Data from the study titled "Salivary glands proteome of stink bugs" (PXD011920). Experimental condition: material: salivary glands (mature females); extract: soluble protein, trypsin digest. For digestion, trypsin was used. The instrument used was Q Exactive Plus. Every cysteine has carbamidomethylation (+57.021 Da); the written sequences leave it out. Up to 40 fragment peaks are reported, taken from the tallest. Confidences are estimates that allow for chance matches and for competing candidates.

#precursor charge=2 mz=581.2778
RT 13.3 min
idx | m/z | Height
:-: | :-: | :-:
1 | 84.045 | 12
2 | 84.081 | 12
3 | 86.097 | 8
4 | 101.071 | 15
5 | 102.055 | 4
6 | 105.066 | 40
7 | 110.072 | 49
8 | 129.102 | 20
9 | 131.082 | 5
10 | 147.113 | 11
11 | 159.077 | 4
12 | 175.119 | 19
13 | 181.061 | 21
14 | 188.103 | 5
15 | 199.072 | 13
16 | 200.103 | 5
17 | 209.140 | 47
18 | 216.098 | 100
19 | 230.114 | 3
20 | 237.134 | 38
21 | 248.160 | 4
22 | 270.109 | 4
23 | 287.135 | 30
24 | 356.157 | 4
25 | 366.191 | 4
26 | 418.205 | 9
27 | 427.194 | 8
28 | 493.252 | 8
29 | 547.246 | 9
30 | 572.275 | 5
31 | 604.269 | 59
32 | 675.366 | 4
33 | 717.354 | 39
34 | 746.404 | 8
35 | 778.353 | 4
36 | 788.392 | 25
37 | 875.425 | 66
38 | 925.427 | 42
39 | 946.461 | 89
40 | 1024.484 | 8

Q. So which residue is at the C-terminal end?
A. Residue: arginine (R).

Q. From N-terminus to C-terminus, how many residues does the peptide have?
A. 11 residues in total.

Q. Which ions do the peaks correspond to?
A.
m/z 84.045: imm E-18
m/z 86.097: imm L/I
m/z 101.071: imm Q
m/z 102.055: imm E
m/z 131.082: AS-28 internal
m/z 159.077: AS internal
m/z 175.119: y1
m/z 188.103: a2
m/z 199.072: b2-17
m/z 200.103: QA internal
m/z 216.098: b2
m/z 230.114: ASA internal
m/z 270.109: b3-17
m/z 287.135: b3
m/z 356.157: b4-18
m/z 418.205: y3
m/z 427.194: b5-18
m/z 547.246: y4
m/z 572.275: p-18^2
m/z 604.269: y5
m/z 717.354: y6
m/z 788.392: y7
m/z 875.425: y8
m/z 946.461: y9

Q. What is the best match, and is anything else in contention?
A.
#1 SQASALGEQDR (0.99)

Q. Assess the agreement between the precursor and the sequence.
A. Calc. m/z 581.2784, error -1.0 ppm.

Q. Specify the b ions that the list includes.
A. b2 and b3.

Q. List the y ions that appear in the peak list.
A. y1, y3, y4, y5, y6, y7, y8 and y9.

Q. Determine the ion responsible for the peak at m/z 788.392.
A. m/z 788.392 is due to y7, that is, the last 7 residues (ALGEQDR), charge 1+.